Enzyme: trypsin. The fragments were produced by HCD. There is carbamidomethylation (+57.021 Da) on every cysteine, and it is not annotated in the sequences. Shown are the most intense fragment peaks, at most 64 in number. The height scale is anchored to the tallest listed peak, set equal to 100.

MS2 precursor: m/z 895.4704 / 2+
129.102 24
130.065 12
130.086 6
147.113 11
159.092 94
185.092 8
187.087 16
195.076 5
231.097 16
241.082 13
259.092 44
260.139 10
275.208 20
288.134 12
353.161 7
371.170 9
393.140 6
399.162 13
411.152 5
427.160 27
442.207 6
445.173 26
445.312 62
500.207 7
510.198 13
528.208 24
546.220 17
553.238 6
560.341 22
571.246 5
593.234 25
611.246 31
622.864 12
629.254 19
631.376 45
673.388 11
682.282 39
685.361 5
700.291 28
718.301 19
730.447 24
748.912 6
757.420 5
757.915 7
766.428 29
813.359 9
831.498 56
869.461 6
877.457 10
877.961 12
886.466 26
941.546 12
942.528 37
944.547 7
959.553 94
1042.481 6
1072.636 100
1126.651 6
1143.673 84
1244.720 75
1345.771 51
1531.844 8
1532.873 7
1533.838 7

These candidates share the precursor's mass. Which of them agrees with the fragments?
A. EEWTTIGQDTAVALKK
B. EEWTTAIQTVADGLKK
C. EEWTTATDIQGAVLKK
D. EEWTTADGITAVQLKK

B, peptide EEWTTAIQTVADGLKK.

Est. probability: 99%
Annotation: 1072.636 = y10 | 159.092 = imm(W) | 959.553 = y9 | 1143.673 = y11 | 1244.720 = y12 | 445.312 = y4 | 831.498 = y8 | 1345.771 = y13 | 631.376 = y6 | 259.092 = b2 | 942.528 = y9-NH3 | 766.428 = y14(2+) | 700.291 = b6-H2O | 427.160 = b3-H2O | 445.173 = b3 | 886.466 = prec-H2O(2+) | 528.208 = b4-H2O | 730.447 = y7 | 129.102 = y1-H2O | 560.341 = y5 | 275.208 = y2 | 629.254 = b5-H2O | 718.301 = b6 | 546.220 = b4 | 231.097 = a2 | 241.082 = b2-H2O | 622.864 = y12(2+) | 288.134 = internal WT | 941.546 = y9-H2O | 673.388 = y13(2+) | 147.113 = y1 | 260.139 = internal WT-CO | 1531.844 = y14 | 757.915 = y14-NH3(2+) | 130.086 = y1-NH3 | 1042.481 = b9-H2O | 1126.651 = y11-NH3 | 757.420 = y14-H2O(2+)